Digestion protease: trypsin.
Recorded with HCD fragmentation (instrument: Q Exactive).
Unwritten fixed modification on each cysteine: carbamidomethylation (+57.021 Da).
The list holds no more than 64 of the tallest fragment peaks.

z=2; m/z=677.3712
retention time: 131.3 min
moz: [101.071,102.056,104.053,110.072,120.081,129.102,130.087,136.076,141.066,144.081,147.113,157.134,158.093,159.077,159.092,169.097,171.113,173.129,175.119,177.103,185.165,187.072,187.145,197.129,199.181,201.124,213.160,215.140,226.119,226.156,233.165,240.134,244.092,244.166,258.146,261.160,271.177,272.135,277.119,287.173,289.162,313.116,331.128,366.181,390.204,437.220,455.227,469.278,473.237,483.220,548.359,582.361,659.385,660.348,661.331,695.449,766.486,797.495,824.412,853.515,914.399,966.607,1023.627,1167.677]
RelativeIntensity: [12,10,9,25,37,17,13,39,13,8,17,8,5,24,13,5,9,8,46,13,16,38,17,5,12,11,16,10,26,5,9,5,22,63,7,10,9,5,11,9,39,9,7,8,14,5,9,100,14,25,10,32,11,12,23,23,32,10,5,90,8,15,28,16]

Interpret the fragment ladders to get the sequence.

Since the precursor at m/z 677.3712 has charge 2+, its neutral mass is 1352.728 Da.

y series, read from the C-terminus, starting from water plus a proton (19.018):
y1 147.113: +128.095 = K
y2 244.166: +97.053 = P
y4 469.278: +225.112 = possibly P + Q (order not shown)
y5 582.361: +113.083 = L/I
y6 695.449: +113.088 = L/I
y7 766.486: +71.037 = A
y8 853.515: +87.029 = S
y9 966.607: +113.092 = L/I
y10 1023.627: +57.020 = G
y12 1167.677: +144.050 = possibly G + S (order not shown)
Intact peptide (MH+) less the final y ion: 186.06 = possibly A + D, or E + G (order not shown)

Starting from a proton (1.007), the b series reads from the N-terminus:
b 187.072: +186.065 = possibly W, or A + D, or E + G (order not shown)
b 244.092: +57.020 = G
b 331.128: +87.036 = S

Result: {186.065}GSGLSALL{225.112}PK, incomplete where a mass is shown. I and L are not distinguished.

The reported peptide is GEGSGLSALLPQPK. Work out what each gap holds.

186.065: GE, 186.064 by calculation
225.112: PQ, 225.111 by calculation
Whole peptide: calculated 1352.730 Da, measured 1352.728.

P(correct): 0.99
Explained peaks:
101.071 → Q immonium
102.056 → E immonium
129.102 → y1-H2O
130.087 → y1-NH3
147.113 → y1
159.077 → a2
171.113 → int GL
173.129 → int LS-CO
187.072 → b2
201.124 → int LS
226.119 → int PQ
226.156 → y2-H2O
240.134 → int SGL-H2O
244.092 → b3
244.166 → y2
258.146 → int SGL
313.116 → b4-H2O
331.128 → b4
469.278 → y4
483.220 → b6-H2O
582.361 → y5
695.449 → y6
766.486 → y7
853.515 → y8
966.607 → y9
1023.627 → y10
1167.677 → y12